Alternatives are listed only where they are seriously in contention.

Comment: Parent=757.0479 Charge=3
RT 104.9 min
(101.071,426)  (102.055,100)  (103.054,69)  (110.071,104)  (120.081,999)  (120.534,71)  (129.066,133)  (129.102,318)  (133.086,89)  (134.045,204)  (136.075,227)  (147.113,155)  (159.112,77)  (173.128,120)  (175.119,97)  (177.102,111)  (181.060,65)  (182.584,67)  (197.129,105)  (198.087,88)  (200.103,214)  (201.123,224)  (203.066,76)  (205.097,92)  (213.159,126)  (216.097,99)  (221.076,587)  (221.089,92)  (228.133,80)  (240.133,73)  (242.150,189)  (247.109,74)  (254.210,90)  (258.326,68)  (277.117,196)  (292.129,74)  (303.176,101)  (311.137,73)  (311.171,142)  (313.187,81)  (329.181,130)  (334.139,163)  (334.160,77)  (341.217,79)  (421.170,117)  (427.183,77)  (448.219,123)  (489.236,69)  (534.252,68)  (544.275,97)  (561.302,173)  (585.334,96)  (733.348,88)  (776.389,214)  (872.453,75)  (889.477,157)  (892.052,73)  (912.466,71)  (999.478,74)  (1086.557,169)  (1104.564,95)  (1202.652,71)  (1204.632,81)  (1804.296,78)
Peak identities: 134.045 y1 | 221.076 y2 | 334.160 y3 | 221.089 b2 | 448.219 b4 | 561.302 b5 | 776.389 b7 | 889.477 b8 | 1104.564 b10 | 203.066 y2-H2O | 544.275 b5-NH3 | 872.453 b8-NH3 | 1086.557 b10-H2O | 292.129 internal SGF | 311.171 internal QLS-H2O | 313.187 internal AQL | 329.181 internal QLS | 334.139 internal GFE | 341.217 internal VQL | 421.170 internal SGFE | 101.071 immonium Q | 102.055 immonium E | 120.081 immonium F | 136.075 immonium Y
Proposed peptides:
#1 YGVQLSQIQSVISGFEAQLSD (prob. 90%)
Molecular formula: C100H157N25O35; Theoretical neutral mass: 2268.1274 Da; Share of listed intensity explained: 53%; Backbone bonds with an ion: 9 of 20; Source protein: Keratin, type I cytoskeletal 19 (Krt19, P19001); Cleavage: one end was not made by the enzyme; Residues whose order the peaks leave open: Y1-G2, V3-Q4, S6-Q7, Q9-S10, V11-Q18

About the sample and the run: Organism(s): Mus musculus. Digest: trypsin. Setup: Q Exactive HF, HCD.